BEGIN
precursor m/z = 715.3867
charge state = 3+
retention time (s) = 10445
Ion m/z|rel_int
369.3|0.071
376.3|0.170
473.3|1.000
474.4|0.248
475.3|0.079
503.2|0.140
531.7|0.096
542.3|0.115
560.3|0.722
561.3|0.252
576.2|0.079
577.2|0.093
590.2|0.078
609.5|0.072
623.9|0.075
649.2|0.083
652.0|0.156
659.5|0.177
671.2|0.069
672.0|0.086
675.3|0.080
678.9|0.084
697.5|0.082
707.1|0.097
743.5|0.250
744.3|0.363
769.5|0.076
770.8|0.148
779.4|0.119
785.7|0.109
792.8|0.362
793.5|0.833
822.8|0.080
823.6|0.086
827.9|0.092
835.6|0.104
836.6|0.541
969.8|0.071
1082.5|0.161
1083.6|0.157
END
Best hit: (ac)-MQQQIVQALSQMGVSPK(tmt)
Match probability: 99%
Monoisotopic mass: 2143.1332 Da | Bonds covered: 8 of 16 | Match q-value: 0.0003 | Protein: Armadillo-type protein (PAPYR_1914, A0ABQ8URK1) | Location: 1-17 | Organism: Paratrimastix pyriformis | Residues the ladder does not order: M1-I5, V6-Q7, A8-L9, S10-Q11, M12-G13
Ion assignments:
  376.3 y1
  473.3 y2
  474.4 y2 isotope
  531.7 y8++
  542.3 y3-H2O or b9++
  560.3 y3
  561.3 y3 isotope
  623.9 y10++
  649.2 b11++
  659.5 y4
  671.2 b5
  678.9 y11-H2O++
  743.5 b13++
  792.8 b14++
  836.6 b15++
  1082.5 b9

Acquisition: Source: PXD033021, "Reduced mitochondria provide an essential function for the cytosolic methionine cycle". Species: Paratrimastix pyriformis. Sample conditions: material: cells; tmt channels: differential centrifugation subcellular fractions (LOPIT). Protease for the digest: trypsin. MS instrument: Orbitrap Fusion | fragmentation: CID. Fragment m/z values are accurate only to about 0.5.